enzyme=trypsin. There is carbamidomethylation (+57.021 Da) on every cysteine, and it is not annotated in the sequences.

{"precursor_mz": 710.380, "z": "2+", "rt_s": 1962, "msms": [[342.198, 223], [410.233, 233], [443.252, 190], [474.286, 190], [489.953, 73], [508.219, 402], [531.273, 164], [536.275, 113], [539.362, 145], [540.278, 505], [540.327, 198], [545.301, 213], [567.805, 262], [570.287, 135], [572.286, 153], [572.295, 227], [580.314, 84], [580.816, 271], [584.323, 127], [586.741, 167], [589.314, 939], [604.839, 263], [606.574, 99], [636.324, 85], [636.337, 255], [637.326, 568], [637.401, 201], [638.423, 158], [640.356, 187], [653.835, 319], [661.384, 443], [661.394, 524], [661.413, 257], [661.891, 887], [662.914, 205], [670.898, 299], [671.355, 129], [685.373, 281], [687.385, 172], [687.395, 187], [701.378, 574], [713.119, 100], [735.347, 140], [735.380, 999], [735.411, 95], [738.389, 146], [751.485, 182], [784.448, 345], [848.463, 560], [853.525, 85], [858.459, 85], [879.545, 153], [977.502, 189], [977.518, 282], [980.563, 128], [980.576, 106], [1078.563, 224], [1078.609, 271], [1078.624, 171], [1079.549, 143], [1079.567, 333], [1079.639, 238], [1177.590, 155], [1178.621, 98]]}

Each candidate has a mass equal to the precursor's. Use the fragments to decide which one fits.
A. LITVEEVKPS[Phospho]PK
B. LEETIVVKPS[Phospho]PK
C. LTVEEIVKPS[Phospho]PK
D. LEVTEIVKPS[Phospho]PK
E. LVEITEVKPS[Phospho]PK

Answer: D
Tally of matched b and y ions: 6 for A, 7 for B, 10 for C, 13 for D and 8 for E.

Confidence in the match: 99%
Fragment assignments: {"y6": 735.380, "y10 2+": 589.314, "precursor-H2O 2+": 701.378, "b11 2+": 637.326, "y7": 848.463, "precursor-H3PO4 2+": 661.394, "y4": 508.219, "b7": 784.448, "y11 2+": 653.835, "b6": 685.373, "b10-H3PO4": 1078.609, "y11-H3PO4 2+": 604.839, "y10-H3PO4": 1079.639, "y4-H3PO4": 410.233, "b5": 572.295, "y9": 1078.563, "b3": 342.198, "y6-H3PO4": 637.401, "y10-H3PO4 2+": 540.327, "b4": 443.252, "y8": 977.502, "y9-NH3 2+": 531.273, "y8-H3PO4": 879.545, "y9-H3PO4": 980.576, "y10-H2O 2+": 580.314}